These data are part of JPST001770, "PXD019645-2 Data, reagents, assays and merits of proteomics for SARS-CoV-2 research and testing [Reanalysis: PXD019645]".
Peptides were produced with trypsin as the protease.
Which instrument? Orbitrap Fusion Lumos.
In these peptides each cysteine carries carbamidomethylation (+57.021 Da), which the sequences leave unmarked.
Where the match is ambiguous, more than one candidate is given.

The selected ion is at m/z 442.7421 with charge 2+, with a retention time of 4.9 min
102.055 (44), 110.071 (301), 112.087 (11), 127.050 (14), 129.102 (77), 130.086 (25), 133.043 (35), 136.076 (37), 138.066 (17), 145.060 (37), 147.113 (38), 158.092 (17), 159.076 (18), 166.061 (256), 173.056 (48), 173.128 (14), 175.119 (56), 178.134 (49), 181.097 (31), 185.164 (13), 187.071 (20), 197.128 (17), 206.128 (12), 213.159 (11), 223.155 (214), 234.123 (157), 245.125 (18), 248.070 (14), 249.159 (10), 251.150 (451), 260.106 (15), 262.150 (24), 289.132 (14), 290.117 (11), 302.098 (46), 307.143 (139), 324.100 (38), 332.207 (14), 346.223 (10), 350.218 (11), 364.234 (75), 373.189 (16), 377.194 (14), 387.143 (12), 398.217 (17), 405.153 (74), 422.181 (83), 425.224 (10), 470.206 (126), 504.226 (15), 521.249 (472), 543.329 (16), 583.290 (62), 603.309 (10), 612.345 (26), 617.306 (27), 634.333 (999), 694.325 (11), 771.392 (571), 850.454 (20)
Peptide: IHLVCSR
Certainty: 99%
Other contenders: none
Monoisotopic mass: 883.4698 Da; Share of listed intensity explained: 70%; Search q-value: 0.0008; Precursor neutral mass: 883.470 Da; Stretches of unproven order: none
Fragment ions:
m/z 634.333: y5
m/z 771.392: y6
m/z 521.249: y4
m/z 251.150: b2
m/z 110.071: imm(H)
m/z 223.155: a2
m/z 422.181: y3
m/z 364.234: b3
m/z 405.153: y3-NH3
m/z 175.119: y1
m/z 133.043: imm(C(cam))
m/z 617.306: y5-NH3
m/z 262.150: y2
m/z 245.125: y2-NH3
m/z 158.092: y1-NH3
m/z 373.189: internal LVC
m/z 504.226: y4-NH3
m/z 260.106: internal VC
m/z 377.194: y6-H2O^2+
m/z 248.070: internal CS
m/z 185.164: internal LV-CO
m/z 112.087: imm(R-NH3)
m/z 213.159: internal LV
m/z 350.218: internal HLV
m/z 346.223: b3-H2O